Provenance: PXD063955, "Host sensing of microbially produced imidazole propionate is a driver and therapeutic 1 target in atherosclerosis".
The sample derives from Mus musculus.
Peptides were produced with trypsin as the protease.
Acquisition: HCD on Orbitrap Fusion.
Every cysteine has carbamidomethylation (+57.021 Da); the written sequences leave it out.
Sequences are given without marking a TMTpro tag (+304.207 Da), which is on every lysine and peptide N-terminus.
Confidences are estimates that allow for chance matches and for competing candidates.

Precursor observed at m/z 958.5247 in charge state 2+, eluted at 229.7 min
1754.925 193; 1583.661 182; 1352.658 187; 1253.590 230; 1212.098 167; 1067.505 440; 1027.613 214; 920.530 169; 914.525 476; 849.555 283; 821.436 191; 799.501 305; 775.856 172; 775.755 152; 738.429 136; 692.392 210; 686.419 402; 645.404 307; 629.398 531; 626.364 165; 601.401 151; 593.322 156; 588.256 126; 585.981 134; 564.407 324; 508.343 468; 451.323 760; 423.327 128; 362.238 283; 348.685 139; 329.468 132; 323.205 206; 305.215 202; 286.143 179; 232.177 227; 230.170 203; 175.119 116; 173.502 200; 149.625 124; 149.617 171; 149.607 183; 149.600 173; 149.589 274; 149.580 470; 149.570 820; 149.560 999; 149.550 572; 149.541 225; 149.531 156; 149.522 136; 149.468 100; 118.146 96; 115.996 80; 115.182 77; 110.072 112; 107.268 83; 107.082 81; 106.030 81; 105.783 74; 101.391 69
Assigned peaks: 305.215 intact tag | 451.323 y1 | 564.407 y2 | 593.322 b3 | 692.392 b4 | 821.436 b5 | 849.555 y4 | 1067.505 b7 | 1253.590 b8 | 1352.658 b9
Ranking:
1. SNSVEMDWVLK 0.99
Modifications: only the fixed ones
Molecular formula: C73[13C]14H140N16[15N]4O25S
Calculated monoisotopic mass: 1915.0370 Da
Bond coverage: 7 of 10
Species: Mus musculus
Precursor neutral mass: 1915.035 Da
Order not shown by the fragments: S1-S3, M6-D7
Likely co-fragmented peptide: GPAVGIDLGTTYSCVGVFQHGK (3+, m/z 957.85): 508.343 y2 | 629.398 b4 | 645.404 y3 | 686.419 b5 | 799.501 b6 | 914.525 b7 | 920.530 y5 | 1027.613 b8